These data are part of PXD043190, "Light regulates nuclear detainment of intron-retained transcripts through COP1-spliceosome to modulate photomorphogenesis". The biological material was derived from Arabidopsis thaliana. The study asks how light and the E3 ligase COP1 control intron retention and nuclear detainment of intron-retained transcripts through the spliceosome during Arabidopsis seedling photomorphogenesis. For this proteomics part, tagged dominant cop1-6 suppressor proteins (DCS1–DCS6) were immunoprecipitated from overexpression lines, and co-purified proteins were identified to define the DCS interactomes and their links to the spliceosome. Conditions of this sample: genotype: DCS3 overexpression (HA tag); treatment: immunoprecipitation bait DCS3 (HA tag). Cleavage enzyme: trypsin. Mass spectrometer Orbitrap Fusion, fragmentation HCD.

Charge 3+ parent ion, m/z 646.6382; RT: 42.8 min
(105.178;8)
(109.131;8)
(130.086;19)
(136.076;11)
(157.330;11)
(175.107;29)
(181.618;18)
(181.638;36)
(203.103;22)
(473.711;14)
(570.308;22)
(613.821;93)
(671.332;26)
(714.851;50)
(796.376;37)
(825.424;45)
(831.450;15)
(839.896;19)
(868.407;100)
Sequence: TTGSYSDSPVTPGMPERR, probability 90%
Modifications: none; Mass error: -1.1 ppm; Matched intensity: 70%; Backbone bonds with an ion: 7 of 17; Neutral mass: 1936.893 Da
Matched peaks: imm. Y 136.08, a2 175.11, b2 203.10, y10++ 570.31, y11++ 613.82, y12++ 671.33, y13++ 714.85, y14++ 796.38, y15++ 839.90, y16++ 868.41